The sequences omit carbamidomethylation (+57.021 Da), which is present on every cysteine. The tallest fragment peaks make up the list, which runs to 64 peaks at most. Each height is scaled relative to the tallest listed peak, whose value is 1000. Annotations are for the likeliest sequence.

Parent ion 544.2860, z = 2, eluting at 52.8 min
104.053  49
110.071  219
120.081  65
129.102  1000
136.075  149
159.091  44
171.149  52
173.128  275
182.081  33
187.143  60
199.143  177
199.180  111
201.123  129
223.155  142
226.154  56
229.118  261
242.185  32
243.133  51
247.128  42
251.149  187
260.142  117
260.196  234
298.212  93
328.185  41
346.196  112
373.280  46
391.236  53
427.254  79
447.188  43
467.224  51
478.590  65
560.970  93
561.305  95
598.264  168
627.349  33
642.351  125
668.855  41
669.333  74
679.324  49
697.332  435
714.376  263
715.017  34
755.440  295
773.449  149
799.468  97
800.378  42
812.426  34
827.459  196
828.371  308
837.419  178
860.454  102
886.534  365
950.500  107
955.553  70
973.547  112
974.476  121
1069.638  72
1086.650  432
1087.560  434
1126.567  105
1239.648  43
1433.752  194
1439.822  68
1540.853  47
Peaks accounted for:
104.053 imm M
110.071 imm H
223.155 a2
242.185 y2-H2O
251.149 b2
260.196 y2
391.236 y3
447.188 int SEMV
467.224 b4
598.264 b5
669.333 a6
679.324 b6-H2O
697.332 b6
800.378 a7
828.371 b7
837.419 y7
950.500 y8
1087.560 precursor
Possible peptides:
- HLSEMVMKL (99%)
Modified residues: none
Elemental formula: C47H82N12O13S2
Calculated monoisotopic mass: 1086.5566 Da
Precursor mass error: +0.8 ppm
Intensity explained: 31%
Cleavages seen: 6 of 8
From protein: Centrosomal protein of 63 kDa (CEP63, Q96MT8)
Protein positions: 475-483
Precursor neutral mass: 1086.557 Da
Order taken from the database: S3-E4, K8-L9
Likely co-fragmented peptide: SLIERDLKL (2+, m/z 543.83): b2 201.123, y3 373.280, b6 714.376, y6 773.449, b7 827.459, y7 886.534, b8 955.553

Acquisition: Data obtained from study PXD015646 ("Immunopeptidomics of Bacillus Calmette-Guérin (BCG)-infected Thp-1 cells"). The sample: organism: Homo sapiens infected with Mycobacterium bovis BCG; strain: THP-1; material: macrophage-like cells (PMA-differentiated); treatment: infection with BCG-GFP; extract: HLA class I-bound peptides (W6/32 immunoprecipitation); fraction: pooled even HPLC fractions. Proteolytic digestion was not part of the sample preparation. Mass spectrometer used: Orbitrap Fusion Lumos.